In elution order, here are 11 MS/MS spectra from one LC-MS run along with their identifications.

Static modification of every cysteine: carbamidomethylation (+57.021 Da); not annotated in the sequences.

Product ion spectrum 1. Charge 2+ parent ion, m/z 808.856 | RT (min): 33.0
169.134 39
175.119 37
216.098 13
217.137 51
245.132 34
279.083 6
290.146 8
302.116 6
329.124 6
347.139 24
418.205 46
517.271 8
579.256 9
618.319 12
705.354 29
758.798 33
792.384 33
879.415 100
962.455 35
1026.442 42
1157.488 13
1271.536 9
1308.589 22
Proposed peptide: LMTNMM[+15.9949]SSSTVQDR
Estimated probability: 0.98
Runners-up: -
Calculated mass: 1615.7004 Da; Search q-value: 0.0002
Explained peaks:
175.12	y1
216.10	internal TN
217.14	a2
245.13	b2
279.08	internal MM[+15.9949]
290.15	y2
329.12	internal MTN-H2O
347.14	internal MTN
418.21	y3
517.27	y4
579.26	y10++
618.32	y5
705.35	y6
792.38	y7
879.42	y8
962.46	y9-CH4SO
1026.44	y9
1157.49	y10
1271.54	y11
1308.59	y12-CH4SO

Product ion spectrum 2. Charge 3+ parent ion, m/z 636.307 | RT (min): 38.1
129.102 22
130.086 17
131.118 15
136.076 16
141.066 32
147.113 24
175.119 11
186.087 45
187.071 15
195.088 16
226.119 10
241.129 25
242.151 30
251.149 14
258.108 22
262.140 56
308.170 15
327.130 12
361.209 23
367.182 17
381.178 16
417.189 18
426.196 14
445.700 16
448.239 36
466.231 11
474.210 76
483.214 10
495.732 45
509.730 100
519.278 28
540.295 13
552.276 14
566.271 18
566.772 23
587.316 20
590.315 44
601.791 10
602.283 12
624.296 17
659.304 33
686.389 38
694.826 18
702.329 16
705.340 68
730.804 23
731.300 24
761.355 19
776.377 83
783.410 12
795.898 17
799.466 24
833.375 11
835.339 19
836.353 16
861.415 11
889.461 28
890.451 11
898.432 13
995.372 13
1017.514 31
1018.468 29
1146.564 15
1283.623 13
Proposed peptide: GGAMGHLHEGALADAASVDK
Estimated probability: 0.99
Runners-up: -
Calculated mass: 1905.9003 Da; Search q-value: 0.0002
Explained peaks:
129.10	y1-H2O
130.09	y1-NH3
147.11	y1
186.09	b3
187.07	internal EG
195.09	internal GH
242.15	internal GAL
251.15	internal HL
258.11	internal EGA
262.14	y2
308.17	internal GHL
361.21	y3
381.18	b8++
445.70	b9++
448.24	y4
474.21	b10++
509.73	b11++
519.28	y5
566.27	b12++
566.77	b12++ isotope
590.32	y6
601.79	b13++
602.28	b13++ isotope
624.30	b7
659.30	b14++
694.83	b15++
705.34	y7
761.36	b8
776.38	y8
795.90	y16++
861.42	y17++
889.46	y9
890.45	y9 isotope
1017.51	y11
1146.56	y12
1283.62	y13

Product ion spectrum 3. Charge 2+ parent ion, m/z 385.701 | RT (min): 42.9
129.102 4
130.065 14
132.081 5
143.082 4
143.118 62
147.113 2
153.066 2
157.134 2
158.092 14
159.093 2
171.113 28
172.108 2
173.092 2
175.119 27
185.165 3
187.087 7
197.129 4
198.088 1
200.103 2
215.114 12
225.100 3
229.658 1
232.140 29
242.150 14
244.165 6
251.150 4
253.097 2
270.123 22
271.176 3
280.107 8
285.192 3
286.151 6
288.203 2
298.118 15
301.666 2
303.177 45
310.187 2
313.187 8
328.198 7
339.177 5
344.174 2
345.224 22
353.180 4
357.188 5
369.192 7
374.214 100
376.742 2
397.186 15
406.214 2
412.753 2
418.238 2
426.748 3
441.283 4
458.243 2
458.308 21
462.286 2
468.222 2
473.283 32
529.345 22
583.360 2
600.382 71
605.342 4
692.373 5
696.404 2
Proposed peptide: [-17.0265]-QWVAAGR
Estimated probability: 0.99
Runners-up: -
Calculated mass: 769.3871 Da; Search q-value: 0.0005
Explained peaks:
143.08	internal AA
143.12	internal VA-CO
158.09	y1-NH3
159.09	imm W
171.11	internal VA
175.12	y1
200.10	internal AAG
215.11	y2-NH3
232.14	y2
242.15	internal VAA
270.12	a2
280.11	b2-H2O
286.15	y3-NH3
298.12	b2
303.18	y3
357.19	y4-NH3
369.19	a3
374.21	y4
397.19	b3
468.22	b4
473.28	y5

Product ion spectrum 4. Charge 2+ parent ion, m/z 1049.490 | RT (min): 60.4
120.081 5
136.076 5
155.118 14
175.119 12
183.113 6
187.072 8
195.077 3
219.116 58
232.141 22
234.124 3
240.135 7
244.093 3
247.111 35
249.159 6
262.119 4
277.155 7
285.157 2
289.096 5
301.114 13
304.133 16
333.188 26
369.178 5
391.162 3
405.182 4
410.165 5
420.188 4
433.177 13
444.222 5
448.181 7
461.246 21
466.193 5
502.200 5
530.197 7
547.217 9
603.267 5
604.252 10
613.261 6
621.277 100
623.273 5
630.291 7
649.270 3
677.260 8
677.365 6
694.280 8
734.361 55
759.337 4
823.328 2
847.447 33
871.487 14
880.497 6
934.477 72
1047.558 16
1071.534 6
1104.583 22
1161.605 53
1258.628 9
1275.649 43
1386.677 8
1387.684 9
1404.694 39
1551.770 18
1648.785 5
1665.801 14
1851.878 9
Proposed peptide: M[+15.9949]VGENFENGGLSLICQTGR
Estimated probability: 0.99
Runners-up: -
Calculated mass: 2096.9619 Da; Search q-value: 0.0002
Explained peaks:
120.08	imm F
175.12	y1
183.11	b2-CH4SO
187.07	internal GE
219.12	a2
232.14	y2
234.12	internal NF-CO
240.14	b3-CH4SO
244.09	internal EN
247.11	b2
262.12	internal NF
289.10	internal CQ
301.11	internal GEN
304.13	b3
333.19	y3
369.18	b4-CH4SO
391.16	internal ENF
405.18	a4
433.18	b4
444.22	y4-NH3
448.18	internal GENF
461.25	y4
530.20	b5-NH3
547.22	b5
603.27	y5-H2O
604.25	y5-NH3
621.28	y5
630.29	b6-CH4SO
677.26	b6-NH3
694.28	b6
734.36	y6
759.34	b7-CH4SO
823.33	b7
847.45	y7
934.48	y8
1047.56	y9
1104.58	y10
1161.61	y11
1258.63	y12-NH3
1275.65	y12
1386.68	y13-H2O
1387.68	y13-H2O isotope
1404.69	y13
1551.77	y14
1648.79	y15-NH3
1665.80	y15
1851.88	y17

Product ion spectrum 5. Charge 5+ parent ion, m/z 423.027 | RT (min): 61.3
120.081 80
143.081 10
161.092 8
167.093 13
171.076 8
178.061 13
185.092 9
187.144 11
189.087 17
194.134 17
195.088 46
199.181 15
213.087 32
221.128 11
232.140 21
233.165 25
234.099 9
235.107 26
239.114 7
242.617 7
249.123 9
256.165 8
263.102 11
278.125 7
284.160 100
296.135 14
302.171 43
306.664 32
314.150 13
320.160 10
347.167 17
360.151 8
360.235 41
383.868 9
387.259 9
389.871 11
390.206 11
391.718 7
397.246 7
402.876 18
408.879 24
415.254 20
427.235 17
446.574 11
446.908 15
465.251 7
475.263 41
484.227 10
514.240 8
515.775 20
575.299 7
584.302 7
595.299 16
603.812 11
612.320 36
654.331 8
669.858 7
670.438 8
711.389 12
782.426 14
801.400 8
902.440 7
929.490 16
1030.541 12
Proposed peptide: STIIPDFIGHTFAVHDGRK
Estimated probability: 0.99
Runners-up: -
Calculated mass: 2110.0960 Da; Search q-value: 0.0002
Explained peaks:
120.08	imm F
161.09	a2
167.09	internal GH-CO
171.08	b2-H2O
185.09	internal PD-CO
189.09	b2
195.09	internal GH
213.09	internal PD
221.13	internal TF-CO
235.11	internal DF-CO
239.11	internal HT
249.12	internal TF
263.10	internal DF
278.13	internal GHT-H2O
284.16	b3-H2O
296.14	internal GHT
302.17	b3
306.66	y5++
320.16	internal TFA
360.15	internal PDF
360.24	y3
387.26	a4
389.87	y10+++
390.21	y10+++ isotope
391.72	y7++
397.25	b4-H2O
408.88	y11+++
415.25	b4
446.57	y12+++
446.91	y12+++ isotope
465.25	y8++
475.26	y4
515.78	y9++
575.30	y10-H2O++
584.30	y10++
595.30	y5-NH3
603.81	y11-H2O++
612.32	y5
711.39	y6
782.43	y7
929.49	y8
1030.54	y9

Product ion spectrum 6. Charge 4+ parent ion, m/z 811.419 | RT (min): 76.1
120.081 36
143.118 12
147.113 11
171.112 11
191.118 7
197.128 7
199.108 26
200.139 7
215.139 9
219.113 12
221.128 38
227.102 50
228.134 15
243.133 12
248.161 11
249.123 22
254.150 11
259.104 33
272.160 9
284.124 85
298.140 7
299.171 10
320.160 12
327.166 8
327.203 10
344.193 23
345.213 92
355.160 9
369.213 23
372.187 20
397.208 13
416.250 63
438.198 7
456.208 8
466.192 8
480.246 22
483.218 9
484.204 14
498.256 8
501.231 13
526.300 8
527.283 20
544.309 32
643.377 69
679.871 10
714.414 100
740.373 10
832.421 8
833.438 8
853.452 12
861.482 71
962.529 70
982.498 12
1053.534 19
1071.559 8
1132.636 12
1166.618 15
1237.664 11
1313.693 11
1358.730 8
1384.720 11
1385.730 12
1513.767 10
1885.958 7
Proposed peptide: GSNLEFALGYSHPVVIEAPEGITFAVQAPTK
Estimated probability: 0.99
Runners-up: -
Calculated mass: 3241.6659 Da; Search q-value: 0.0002
Explained peaks:
120.08	imm F
143.12	internal LG-CO
147.11	y1
171.11	internal LG
191.12	internal FA-CO
197.13	internal PV
199.11	internal PT
200.14	internal NL-CO
215.14	internal IT
219.11	internal FA
221.13	internal TF-CO
227.10	internal PE
228.13	internal NL
243.13	internal LE
248.16	y2
249.12	internal TF
254.15	internal GIT-H2O
259.10	b3
272.16	internal GIT
284.12	internal PEG
298.14	internal EAP
299.17	internal AVQ
320.16	internal TFA
327.20	y3-H2O
344.19	a4
345.21	y3
355.16	b4-NH3
372.19	b4
397.21	internal PEGI
416.25	y4
483.22	b5-H2O
484.20	b5-NH3
498.26	internal PEGIT
501.23	b5
526.30	y5-H2O
527.28	y5-NH3
544.31	y5
643.38	y6
679.87	y13++
714.41	y7
832.42	b8
833.44	b8 isotope
861.48	y8
962.53	y9
982.50	b19-H2O++
1132.64	y11
1358.73	y13

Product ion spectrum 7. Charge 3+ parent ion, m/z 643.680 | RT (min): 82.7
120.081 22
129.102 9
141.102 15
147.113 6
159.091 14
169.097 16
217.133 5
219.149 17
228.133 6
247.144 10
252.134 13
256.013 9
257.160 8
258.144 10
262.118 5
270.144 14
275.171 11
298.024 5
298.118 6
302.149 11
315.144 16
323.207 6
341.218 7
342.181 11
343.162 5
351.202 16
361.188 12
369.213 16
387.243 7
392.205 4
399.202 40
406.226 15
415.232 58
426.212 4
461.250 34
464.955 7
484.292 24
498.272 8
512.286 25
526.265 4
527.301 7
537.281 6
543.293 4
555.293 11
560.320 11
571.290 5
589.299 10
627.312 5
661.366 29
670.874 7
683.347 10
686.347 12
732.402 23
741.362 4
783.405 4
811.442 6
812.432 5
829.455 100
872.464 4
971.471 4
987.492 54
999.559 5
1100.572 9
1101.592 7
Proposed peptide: VFNLDPPFGIPATVWQK
Estimated probability: 0.99
Runners-up: -
Calculated mass: 1928.0196 Da; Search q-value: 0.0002
Explained peaks:
120.08	imm F
129.10	y1-H2O
141.10	internal PA-CO
147.11	y1
159.09	imm W
169.10	internal PA
219.15	a2
228.13	internal NL
247.14	b2
252.13	internal PAT-H2O
257.16	y2-H2O
258.14	y2-NH3
262.12	internal FN
270.14	internal PAT
275.17	y2
302.15	internal PFG
315.14	internal WQ
342.18	internal PPF
343.16	internal NLD
361.19	b3
369.21	internal PATV
399.20	internal PPFG
406.23	y7-H2O++
415.23	y7++
461.25	y3
512.29	internal PPFGI
543.29	y4-NH3
555.29	internal PATVW
560.32	y4
571.29	b5-H2O
589.30	b5
661.37	y5
670.87	y12++
683.35	internal PATVWQ
686.35	b6
732.40	y6
783.41	b7
811.44	y7-H2O
812.43	y7-NH3
829.46	y7
987.49	b9
999.56	y9
1100.57	b10
1101.59	b10 isotope

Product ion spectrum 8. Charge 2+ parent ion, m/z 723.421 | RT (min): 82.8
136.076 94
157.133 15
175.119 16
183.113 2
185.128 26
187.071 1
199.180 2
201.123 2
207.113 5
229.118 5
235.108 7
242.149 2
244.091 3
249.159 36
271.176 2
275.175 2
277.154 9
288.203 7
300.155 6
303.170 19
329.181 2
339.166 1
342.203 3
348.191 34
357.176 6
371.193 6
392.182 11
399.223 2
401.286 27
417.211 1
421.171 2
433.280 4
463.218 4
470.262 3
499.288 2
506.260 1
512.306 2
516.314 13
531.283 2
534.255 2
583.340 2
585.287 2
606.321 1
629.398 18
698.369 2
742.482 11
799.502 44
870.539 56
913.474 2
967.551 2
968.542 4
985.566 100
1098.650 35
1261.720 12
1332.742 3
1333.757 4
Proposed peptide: LAYIDAGLIDLIR
Estimated probability: 0.99
Runners-up: -
Calculated mass: 1444.8290 Da; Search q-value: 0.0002
Explained peaks:
136.08	imm Y
157.13	a2
175.12	y1
185.13	b2
187.07	internal DA
201.12	internal ID-CO
207.11	internal AY-CO
229.12	internal ID
235.11	internal AY
242.15	internal AGL
244.09	internal DAG
249.16	internal YI-CO
271.18	y2-NH3
277.15	internal YI
288.20	y2
300.16	internal IDA
342.20	internal LID
348.19	b3
357.18	internal IDAG
392.18	internal YID
399.22	internal GLID
401.29	y3
463.22	internal AYID
499.29	y4-NH3
516.31	y4
629.40	y5
742.48	y6
799.50	y7
870.54	y8
967.55	y9-H2O
968.54	y9-NH3
985.57	y9
1098.65	y10
1261.72	y11
1332.74	y12
1333.76	y12 isotope

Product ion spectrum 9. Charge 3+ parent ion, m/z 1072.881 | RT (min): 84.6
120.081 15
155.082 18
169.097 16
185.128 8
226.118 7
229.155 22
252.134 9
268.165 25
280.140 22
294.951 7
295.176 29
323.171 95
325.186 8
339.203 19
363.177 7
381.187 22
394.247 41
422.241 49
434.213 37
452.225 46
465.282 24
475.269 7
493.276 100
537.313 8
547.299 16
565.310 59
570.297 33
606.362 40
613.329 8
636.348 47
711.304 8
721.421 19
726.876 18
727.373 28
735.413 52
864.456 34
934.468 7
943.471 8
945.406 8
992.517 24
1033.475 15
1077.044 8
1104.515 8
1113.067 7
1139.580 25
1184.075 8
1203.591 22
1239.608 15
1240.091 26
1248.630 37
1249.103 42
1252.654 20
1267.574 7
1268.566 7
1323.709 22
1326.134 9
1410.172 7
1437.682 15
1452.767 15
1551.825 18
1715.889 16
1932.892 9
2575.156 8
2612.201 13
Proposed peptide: AAHTAIAVEQFLAEVYATQHAGSEPGPAVAIP
Estimated probability: 0.99
Runners-up: -
Calculated mass: 3215.6251 Da; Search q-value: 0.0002
Explained peaks:
120.08	imm F
155.08	internal PG
169.10	internal PA
185.13	internal AI
226.12	internal GPA
229.16	y2
252.13	internal PGP
268.17	internal PAV
280.14	b3
323.17	internal PGPA
325.19	internal GPAV
339.20	internal PAVA
363.18	b4-H2O
381.19	b4
422.24	internal PGPAV
434.21	b5-H2O
452.23	b5
493.28	internal PGPAVA
537.31	a6
547.30	b6-H2O
565.31	b6
570.30	b11++
636.35	b7
721.42	y8
726.88	b14++
727.37	b14++ isotope
735.41	b8
864.46	b9
992.52	b10
1113.07	y22++
1139.58	b11
1184.08	b23++
1239.61	b24-H2O++
1240.09	b24-NH3++
1248.63	b24++
1252.65	b12
1323.71	b13
1452.77	b14
1551.83	b15

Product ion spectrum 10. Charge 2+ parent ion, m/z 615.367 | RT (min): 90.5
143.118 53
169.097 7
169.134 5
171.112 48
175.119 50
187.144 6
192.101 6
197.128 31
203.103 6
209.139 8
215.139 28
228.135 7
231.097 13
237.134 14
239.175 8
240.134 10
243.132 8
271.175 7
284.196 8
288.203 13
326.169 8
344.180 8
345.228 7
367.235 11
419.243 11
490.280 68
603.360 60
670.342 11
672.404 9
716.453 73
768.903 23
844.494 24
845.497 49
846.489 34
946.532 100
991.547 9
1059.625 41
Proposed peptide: AVITELIAMLR
Estimated probability: 0.99
Runners-up: -
Calculated mass: 1228.7213 Da; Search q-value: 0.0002
Explained peaks:
143.12	a2
171.11	b2
175.12	y1
187.14	internal IT-CO
197.13	internal IT-H2O
203.10	internal TE-CO
215.14	internal IT
231.10	internal TE
243.13	internal EL
271.18	y2-NH3
284.20	b3
288.20	y2
326.17	internal ITE-H2O
344.18	internal ITE
367.24	b4-H2O
419.24	y3
490.28	y4
603.36	y5
716.45	y6
845.50	y7
846.49	y7 isotope
946.53	y8
1059.63	y9

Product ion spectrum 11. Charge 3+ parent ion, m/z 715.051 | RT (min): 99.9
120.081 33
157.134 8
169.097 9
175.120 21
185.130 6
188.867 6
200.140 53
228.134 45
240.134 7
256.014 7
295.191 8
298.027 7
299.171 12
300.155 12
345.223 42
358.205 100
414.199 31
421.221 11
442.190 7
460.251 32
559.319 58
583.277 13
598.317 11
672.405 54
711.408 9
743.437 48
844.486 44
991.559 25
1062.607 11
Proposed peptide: NLADIAISDPAAFTALVDVAR
Estimated probability: 0.99
Runners-up: -
Calculated mass: 2142.1321 Da; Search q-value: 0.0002
Explained peaks:
120.08	imm F
157.13	internal LA-CO
169.10	internal PA
175.12	y1
185.13	internal LA
200.14	a2
228.13	b2
240.13	internal PAA
299.17	b3
300.16	internal LAD
345.22	y3
414.20	b4
460.25	y4
559.32	y5
598.32	b6
672.41	y6
711.41	b7
743.44	y7
844.49	y8
991.56	y9
1062.61	y10

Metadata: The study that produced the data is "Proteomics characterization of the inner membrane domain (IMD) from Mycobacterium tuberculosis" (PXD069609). The sample comes from Mycobacterium tuberculosis TBR27. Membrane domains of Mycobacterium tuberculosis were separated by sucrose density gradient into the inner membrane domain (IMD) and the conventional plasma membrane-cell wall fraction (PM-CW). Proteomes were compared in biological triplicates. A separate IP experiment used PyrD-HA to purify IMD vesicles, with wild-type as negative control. Sample conditions: material: inner membrane domain fraction; medium: Middlebrook 7H9 with OADC. The digesting enzyme was trypsin. The measurements were made on Q Exactive.